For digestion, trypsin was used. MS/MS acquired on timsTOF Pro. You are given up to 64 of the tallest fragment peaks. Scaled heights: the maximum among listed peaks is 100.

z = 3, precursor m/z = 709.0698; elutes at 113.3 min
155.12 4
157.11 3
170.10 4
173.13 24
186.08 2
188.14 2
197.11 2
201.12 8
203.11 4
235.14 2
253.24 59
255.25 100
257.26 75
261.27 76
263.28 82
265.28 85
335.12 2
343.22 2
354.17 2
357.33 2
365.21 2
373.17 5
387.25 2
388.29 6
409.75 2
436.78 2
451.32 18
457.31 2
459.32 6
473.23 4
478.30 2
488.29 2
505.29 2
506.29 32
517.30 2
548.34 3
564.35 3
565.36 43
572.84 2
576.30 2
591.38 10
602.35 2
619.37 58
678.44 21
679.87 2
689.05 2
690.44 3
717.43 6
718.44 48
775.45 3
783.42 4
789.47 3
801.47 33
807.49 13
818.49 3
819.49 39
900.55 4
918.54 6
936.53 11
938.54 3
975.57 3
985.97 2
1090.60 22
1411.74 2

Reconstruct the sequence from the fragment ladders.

A neutral mass of 2124.188 Da follows from the precursor at m/z 709.0698 with charge 3+.

y-ion ladder, read starting at the C-terminus, from H2O plus a proton (19.018):
y1 451.32: +432.30 = K(+304.21)
y2 565.36: +114.04 = N
y3 678.44: +113.08 = L/I
y4 807.49: +129.05 = E
y5 936.53: +129.04 = E
Beyond the last y ion, up to the whole peptide (MH+): 1188.66 = a gap, not read here

b-ion ladder, read starting at the N-terminus, from a single proton (1.007):
b2 506.29: +505.28 = a gap, perhaps N + S, after taking off the terminal +304.21
b3 619.37: +113.08 = L/I
b4 718.44: +99.07 = V
b5 819.49: +101.05 = T
b7 975.57: +156.08 = a gap, perhaps G + V
b8 1090.60: +115.03 = D

The complement of y 936.53 lies 99.07 from b 1090.60: V

Putting the steps together: [505.28 Da]LVT[156.08 Da]DVEELNK(+304.21). This is not a full sequence. Any L could be I.

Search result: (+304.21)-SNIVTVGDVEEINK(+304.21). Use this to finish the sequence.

Gap 505.28 -> (+304.21)-SN (505.282)
Gap 156.08 -> VG (156.090)
Its calculated mass is 2124.192 Da, and the precursor gives 2124.188.

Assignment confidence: 99%
Fragment assignments: internal TVGD = 373.17, y1 = 451.32, b2 = 506.29, y2-17 = 548.34, y2 = 565.36, a3 = 591.38, b3 = 619.37, y3 = 678.44, b4 = 718.44, b5-18 = 801.47, y4 = 807.49, b5 = 819.49, b6-18 = 900.55, y5 = 936.53, b7 = 975.57, b8 = 1090.60